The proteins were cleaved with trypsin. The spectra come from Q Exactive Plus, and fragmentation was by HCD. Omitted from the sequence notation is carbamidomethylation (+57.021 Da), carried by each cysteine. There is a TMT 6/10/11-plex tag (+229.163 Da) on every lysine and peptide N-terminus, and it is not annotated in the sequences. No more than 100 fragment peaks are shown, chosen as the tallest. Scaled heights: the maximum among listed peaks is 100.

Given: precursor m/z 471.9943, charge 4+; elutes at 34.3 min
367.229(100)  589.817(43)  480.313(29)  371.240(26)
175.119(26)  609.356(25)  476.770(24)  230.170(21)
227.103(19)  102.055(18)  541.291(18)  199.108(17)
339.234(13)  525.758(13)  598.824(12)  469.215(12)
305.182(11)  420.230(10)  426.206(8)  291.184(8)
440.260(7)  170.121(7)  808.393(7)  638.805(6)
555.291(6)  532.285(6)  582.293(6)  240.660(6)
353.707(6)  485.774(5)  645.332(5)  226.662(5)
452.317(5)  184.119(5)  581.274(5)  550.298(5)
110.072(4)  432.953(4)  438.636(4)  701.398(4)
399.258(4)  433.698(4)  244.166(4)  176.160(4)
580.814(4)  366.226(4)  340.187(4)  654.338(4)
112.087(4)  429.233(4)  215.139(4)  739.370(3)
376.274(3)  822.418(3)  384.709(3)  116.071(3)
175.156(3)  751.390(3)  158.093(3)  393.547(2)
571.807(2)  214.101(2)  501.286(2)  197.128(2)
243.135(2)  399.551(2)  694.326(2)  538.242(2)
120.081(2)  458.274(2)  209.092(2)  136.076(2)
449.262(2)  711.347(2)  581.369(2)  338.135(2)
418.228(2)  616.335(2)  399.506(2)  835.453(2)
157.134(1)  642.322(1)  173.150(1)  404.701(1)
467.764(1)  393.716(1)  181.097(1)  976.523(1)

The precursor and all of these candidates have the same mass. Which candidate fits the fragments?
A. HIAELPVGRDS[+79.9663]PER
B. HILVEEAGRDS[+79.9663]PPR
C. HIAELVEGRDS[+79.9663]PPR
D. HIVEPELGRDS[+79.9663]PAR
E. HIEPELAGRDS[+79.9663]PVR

Final answer: E, HIEPELAGRDS[+79.9663]PVR. Looking at matched b and y ions, we get 6 for A, 6 for B, 6 for C, 7 for D and 17 for E.

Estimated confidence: very high
Matched peaks: imm. E 102.055, imm. H 110.072, imm. R-NH3 112.087, y1-NH3 158.093, y1 175.119, b1++ 184.119, int. PV 197.128, int. EP-CO 199.108, int. EP-H2O 209.092, int. IE-CO 215.139, int. EP 227.103, tag ion 230.170, b2++ 240.660, int. IE 243.135, b3++ 305.182, a1 339.234, int. IEP 340.187, b4++ 353.707, b1 367.229, y3 371.240, y7-H3PO4++ 384.709, b5++ 418.228, y8-H3PO4++ 420.230, y11+++ 426.206, y7++ 433.698, y4-H3PO4 440.260, a2 452.317, y8++ 469.215, y9-H3PO4++ 476.770, b2 480.313, b7-H2O++ 501.286, y9++ 525.758, y4 538.242, y10-H3PO4++ 541.291, y5-H3PO4 555.291, y10-H2O++ 581.274, y11-H3PO4++ 589.817, b3 609.356, y11++ 638.805, y12-H3PO4++ 654.338, y12-H2O++ 694.326, b5 835.453